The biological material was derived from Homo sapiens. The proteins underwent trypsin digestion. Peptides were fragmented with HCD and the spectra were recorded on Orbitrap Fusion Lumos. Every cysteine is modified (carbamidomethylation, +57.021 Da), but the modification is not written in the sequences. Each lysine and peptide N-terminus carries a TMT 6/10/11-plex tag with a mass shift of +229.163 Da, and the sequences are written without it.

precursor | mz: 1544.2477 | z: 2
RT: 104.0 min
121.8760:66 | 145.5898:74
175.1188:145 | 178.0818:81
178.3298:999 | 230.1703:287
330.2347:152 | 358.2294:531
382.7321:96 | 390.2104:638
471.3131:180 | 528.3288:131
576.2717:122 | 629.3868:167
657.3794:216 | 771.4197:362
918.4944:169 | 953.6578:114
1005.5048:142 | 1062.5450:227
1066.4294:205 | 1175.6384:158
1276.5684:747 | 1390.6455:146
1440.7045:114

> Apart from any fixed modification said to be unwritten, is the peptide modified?
Nope.

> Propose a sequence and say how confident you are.
QLGENFSGIYCSLLPLGCWSADSQR 99%

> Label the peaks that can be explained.
y11 1276.5684, y3 390.2104, b1 358.2294, b5 771.4197, intact tag 230.1703, b8 1062.5450, b4 657.3794, y9 1066.4294, b2 471.3131, b6 918.4944, a4 629.3868, b9 1175.6384, a1 330.2347, y1 175.1188, b7 1005.5048, b3 528.3288, y5 576.2717

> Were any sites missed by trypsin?
No site was missed.

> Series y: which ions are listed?
y1, y3, y5, y9 and y11.

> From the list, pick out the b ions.
b1, b2, b3, b4, b5, b6, b7, b8 and b9.